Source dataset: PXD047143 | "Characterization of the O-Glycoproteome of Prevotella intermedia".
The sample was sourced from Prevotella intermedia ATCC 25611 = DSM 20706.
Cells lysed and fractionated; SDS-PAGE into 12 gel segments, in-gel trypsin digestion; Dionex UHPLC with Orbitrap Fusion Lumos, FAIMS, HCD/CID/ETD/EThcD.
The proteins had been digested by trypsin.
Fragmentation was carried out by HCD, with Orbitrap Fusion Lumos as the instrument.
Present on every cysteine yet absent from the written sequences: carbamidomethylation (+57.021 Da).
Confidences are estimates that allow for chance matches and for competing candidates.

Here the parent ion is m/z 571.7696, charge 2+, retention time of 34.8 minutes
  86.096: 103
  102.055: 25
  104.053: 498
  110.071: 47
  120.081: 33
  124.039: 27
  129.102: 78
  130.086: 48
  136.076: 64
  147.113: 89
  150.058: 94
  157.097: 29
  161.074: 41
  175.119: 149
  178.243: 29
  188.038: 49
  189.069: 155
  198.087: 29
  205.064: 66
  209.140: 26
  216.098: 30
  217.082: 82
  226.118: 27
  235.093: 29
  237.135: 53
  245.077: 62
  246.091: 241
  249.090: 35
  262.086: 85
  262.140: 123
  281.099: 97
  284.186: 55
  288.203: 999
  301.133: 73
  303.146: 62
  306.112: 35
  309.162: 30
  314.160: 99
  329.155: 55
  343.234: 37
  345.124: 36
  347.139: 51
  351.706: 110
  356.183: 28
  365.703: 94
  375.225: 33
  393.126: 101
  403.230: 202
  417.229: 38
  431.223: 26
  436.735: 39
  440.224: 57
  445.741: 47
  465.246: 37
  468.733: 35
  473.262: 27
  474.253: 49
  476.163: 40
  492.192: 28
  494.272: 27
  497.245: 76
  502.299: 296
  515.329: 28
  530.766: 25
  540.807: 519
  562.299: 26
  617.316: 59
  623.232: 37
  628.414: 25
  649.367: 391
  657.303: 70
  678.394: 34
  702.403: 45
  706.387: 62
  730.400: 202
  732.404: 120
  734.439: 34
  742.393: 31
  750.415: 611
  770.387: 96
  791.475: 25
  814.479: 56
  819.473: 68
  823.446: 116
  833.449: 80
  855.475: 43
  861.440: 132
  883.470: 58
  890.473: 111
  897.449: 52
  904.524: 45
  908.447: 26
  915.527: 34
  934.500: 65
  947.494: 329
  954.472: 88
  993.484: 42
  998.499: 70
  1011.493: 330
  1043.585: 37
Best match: MGGM[Oxidation]TFVDLR
Certainty: confident, 99%
Mods: oxidation on M4 | Theoretical neutral mass: 1141.5260 Da | Share of listed intensity explained: 56% | Bond coverage: 9 of 9 | From protein: Aspartate--tRNA ligase (aspS, A0A2D3NFK7) | Protein positions: 31-40 | Organism: Prevotella intermedia | Neutral mass: 1141.525 Da | Order not shown by the fragments: none
Marked peaks: 86.096 Imm-L/I, 104.053 Imm-M, 120.081 Imm-F, 161.074 a2, 175.119 y1, 189.069 b2, 205.064 internal-GM[Oxidation], 246.091 b3, 249.090 internal-M[Oxidation]T, 262.086 internal-GGM[Oxidation], 288.203 y2, 306.112 internal-GM[Oxidation]T, 393.126 b4, 403.230 y3, 440.224 y7-H2O++, 468.733 y8-H2O++, 476.163 b5-H2O, 497.245 y9-H2O++, 502.299 y4, 623.232 b6-H2O, 649.367 y5, 732.404 y6-H2O, 750.415 y6, 833.449 y7-CH4SO, 890.473 y8-CH4SO, 897.449 y7, 947.494 y9-CH4SO, 954.472 y8, 993.484 y9-H2O, 1011.493 y9